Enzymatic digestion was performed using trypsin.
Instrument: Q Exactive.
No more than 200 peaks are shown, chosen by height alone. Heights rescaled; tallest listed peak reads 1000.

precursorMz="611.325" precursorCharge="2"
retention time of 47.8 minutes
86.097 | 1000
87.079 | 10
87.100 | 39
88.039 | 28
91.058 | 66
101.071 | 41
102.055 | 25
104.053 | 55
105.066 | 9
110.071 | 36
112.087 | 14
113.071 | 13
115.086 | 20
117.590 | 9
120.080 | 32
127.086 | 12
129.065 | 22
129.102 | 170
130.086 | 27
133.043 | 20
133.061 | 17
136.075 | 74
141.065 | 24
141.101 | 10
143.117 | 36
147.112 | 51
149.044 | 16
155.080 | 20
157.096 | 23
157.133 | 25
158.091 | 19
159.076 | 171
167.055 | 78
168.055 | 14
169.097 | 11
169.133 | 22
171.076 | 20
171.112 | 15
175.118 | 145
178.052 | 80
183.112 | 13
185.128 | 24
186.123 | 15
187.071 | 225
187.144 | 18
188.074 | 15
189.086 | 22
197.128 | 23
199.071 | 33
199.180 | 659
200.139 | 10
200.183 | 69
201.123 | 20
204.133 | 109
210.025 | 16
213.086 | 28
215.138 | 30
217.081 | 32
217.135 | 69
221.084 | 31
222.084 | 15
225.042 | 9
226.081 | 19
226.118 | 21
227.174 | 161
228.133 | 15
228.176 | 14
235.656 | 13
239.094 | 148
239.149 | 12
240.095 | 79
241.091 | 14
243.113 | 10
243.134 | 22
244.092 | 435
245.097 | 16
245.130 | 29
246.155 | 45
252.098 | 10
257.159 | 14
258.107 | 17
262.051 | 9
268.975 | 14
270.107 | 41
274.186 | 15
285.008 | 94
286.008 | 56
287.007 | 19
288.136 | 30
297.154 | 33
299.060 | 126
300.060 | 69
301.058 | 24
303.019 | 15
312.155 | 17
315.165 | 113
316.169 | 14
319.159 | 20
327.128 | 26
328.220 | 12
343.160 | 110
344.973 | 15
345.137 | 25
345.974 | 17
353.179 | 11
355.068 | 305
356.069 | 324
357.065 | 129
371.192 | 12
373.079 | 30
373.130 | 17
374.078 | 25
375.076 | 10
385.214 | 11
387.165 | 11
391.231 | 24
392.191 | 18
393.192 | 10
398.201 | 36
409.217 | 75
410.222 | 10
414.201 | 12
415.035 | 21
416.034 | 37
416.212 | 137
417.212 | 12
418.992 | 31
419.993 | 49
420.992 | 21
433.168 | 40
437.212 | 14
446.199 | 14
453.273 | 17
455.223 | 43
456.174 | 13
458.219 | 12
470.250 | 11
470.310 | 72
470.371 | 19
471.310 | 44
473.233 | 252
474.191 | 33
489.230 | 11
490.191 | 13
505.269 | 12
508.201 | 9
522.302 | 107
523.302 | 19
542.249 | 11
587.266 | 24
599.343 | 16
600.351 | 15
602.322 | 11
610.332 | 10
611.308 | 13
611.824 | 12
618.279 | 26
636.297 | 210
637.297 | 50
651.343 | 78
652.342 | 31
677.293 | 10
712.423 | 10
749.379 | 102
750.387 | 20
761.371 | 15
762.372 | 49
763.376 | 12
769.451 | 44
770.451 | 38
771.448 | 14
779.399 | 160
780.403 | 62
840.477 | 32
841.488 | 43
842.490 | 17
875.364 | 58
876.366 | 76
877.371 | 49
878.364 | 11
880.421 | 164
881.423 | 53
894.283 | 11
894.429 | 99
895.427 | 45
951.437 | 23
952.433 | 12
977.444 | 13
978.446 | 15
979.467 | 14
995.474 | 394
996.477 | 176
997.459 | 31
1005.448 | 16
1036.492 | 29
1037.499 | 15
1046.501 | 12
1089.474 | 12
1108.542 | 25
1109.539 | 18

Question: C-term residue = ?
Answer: Arginine (R).

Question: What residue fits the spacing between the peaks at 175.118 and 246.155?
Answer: The spacing of 71.037 matches alanine (A), whose residue mass is 71.037.

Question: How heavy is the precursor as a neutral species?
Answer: 1220.635 Da, calculated as (m/z − 1.00728) × 2.

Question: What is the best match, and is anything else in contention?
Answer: LITDQELYAR (0.99)

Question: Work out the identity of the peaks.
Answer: 86.097 = L/I immonium, 199.180 = a(2), 995.474 = y(8), 996.477 = y(8) isotope, 227.174 = b(2), 779.399 = y(6), 175.118 = y(1), 522.302 = y(4), 894.429 = y(7), 651.343 = y(5), 409.217 = y(3), 136.075 = Y immonium, 200.183 = a(2) isotope, 780.403 = y(6) isotope, 762.372 = y(6)-17, 246.155 = y(2), 895.427 = y(7) isotope, 101.071 = Q immonium, 87.100 = L/I immonium isotope, 652.342 = y(5) isotope, 88.039 = D immonium, 327.128 = int(TDQ-18), 102.055 = E immonium, 345.137 = int(TDQ), 158.091 = y(1)-17, 523.302 = y(4) isotope, 392.191 = y(3)-17, 978.446 = y(8)-17, 112.087 = R-17 immonium, 228.176 = b(2) isotope, 763.376 = y(6)-17 isotope, 371.192 = int(QEL), 458.219 = int(ITDQ), 328.220 = b(3), 505.269 = y(4)-17, 602.322 = parent-18^2, 353.179 = int(QEL-18), 410.222 = y(3) isotope, 393.192 = y(3)-17 isotope
Probable co-eluting peptide: DAGVMIYGPDGK [z=2] - 147.112 = y(1), 187.071 = b(2), 204.133 = y(2), 244.092 = b(3), 319.159 = y(3), 343.160 = b(4), 416.212 = y(4), 473.233 = y(5), 636.297 = y(6), 749.379 = y(7), 880.421 = y(8)